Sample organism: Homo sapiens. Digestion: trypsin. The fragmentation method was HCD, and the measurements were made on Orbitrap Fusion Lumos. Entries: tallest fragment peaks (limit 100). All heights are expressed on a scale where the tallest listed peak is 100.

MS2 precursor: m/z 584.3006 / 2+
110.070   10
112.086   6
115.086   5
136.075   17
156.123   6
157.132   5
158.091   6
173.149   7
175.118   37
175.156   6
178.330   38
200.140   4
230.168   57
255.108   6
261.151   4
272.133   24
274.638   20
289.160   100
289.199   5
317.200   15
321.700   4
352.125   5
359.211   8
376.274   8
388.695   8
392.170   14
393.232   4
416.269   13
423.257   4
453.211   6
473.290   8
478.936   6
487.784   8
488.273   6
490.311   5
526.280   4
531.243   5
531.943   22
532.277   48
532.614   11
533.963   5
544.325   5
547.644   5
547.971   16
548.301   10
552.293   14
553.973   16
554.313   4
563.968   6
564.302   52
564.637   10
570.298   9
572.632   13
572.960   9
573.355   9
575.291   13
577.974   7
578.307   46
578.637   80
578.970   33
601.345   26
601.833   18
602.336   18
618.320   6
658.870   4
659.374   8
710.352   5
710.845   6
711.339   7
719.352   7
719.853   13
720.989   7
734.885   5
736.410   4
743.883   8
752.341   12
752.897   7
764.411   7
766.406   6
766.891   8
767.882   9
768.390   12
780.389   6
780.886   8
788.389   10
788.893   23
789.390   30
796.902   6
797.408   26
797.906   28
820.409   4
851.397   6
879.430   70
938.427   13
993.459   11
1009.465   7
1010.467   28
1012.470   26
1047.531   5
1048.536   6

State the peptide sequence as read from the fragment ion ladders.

For precursor m/z 584.3006 and charge 2+: neutral mass 1166.587 Da.

y fragments, read from the C-terminus, starting with one water and one proton (19.018):
y1 175.118: +156.100 = R
y2 289.160: +114.042 = N
y(n) 851.397: +562.237 = unidentified residues
What is left from the last y ion to MH+: 316.20 = S with the terminal +229.16

Beginning at a proton (1.007), read the b ions from the N-terminus:
b1 317.200: +316.193 = S with the terminal +229.16
b2 416.269: +99.069 = V
b3 473.290: +57.021 = G
b4 601.345: +128.055 = Q
b5 764.411: +163.066 = Y
b6 879.430: +115.019 = D
Step from the last b ion to MH+ less water: 270.15 = tentatively N + R, order unknown

Assigned peptide (tmt)-SVGQYDNR, theoretical mass 1166.588 Da.

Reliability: firm
Identified fragments:
112.086 imm R-17
136.075 imm Y
158.091 y1-17
175.118 y1
230.168 whole tag
272.133 y2-17
289.160 y2
317.200 b1
416.269 b2
473.290 b3
573.355 a4
575.291 p-18^2
601.345 b4
736.410 a5
764.411 b5
851.397 y7
879.430 b6